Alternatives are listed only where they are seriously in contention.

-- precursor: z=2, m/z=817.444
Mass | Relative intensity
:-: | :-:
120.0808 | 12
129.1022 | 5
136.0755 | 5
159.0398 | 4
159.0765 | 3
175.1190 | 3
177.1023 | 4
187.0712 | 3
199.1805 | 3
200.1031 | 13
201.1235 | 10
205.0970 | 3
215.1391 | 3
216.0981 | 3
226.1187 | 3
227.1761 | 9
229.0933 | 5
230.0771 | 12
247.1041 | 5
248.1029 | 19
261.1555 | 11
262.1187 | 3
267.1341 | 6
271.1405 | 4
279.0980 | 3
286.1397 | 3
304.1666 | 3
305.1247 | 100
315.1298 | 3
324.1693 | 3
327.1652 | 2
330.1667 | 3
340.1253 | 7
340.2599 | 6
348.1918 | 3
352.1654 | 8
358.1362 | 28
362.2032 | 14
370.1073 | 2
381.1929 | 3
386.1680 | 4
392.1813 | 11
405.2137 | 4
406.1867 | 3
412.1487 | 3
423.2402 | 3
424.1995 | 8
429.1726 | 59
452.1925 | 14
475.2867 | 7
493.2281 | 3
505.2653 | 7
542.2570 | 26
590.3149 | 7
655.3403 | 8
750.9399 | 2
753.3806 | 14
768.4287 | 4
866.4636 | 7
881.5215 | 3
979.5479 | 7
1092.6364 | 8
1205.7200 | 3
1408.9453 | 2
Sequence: [Carbamyl]-DAQALLLLYDITNK 99%
Modifications: carbamylation on the N-terminus; Source protein: Ras-related protein Rab-37 (RAB37, Q96AX2); Position in protein: 102-115; Taxon: Homo sapiens; Measured neutral mass: 1632.873 Da; Stretches of unproven order: N13-K14
Peak annotations: 429.1726 is b_4; 358.1362 is b_3; 542.2570 is b_5; 362.2032 is y_3; 753.3806 is y_6; 200.1031 is internal-AQ; 230.0771 is b_2; 392.1813 is internal-LYD; 261.1555 is y_2; 227.1761 is internal-LL; 655.3403 is b_6; 1092.6364 is y_9; 590.3149 is y_5; 475.2867 is y_4; 340.1253 is b_3-H2O; 979.5479 is y_8; 505.2653 is internal-LLYD; 866.4636 is y_7; 340.2599 is internal-LLL; 129.1022 is y_1-H2O; 136.0755 is immonium Y; 768.4287 is b_7; 159.0398 is b_1; 271.1405 is internal-AQA; 330.1667 is internal-DIT; 215.1391 is internal-IT; 493.2281 is internal-YDIT; 279.0980 is internal-YD; 1205.7200 is y_10; 216.0981 is internal-TN; 412.1487 is b_4-NH3; 199.1805 is internal-LL-CO

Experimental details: Species: Homo sapiens. Experimental condition: clinical group: histologically normal; time: adult; material: monocytes; extract: basic reversed-phase peptide fractionation; method: basic reversed-phase fractionation, LTQ Orbitrap Elite; fraction: 03. Enzymatic digestion was performed using trypsin. Ions fragmented via HCD.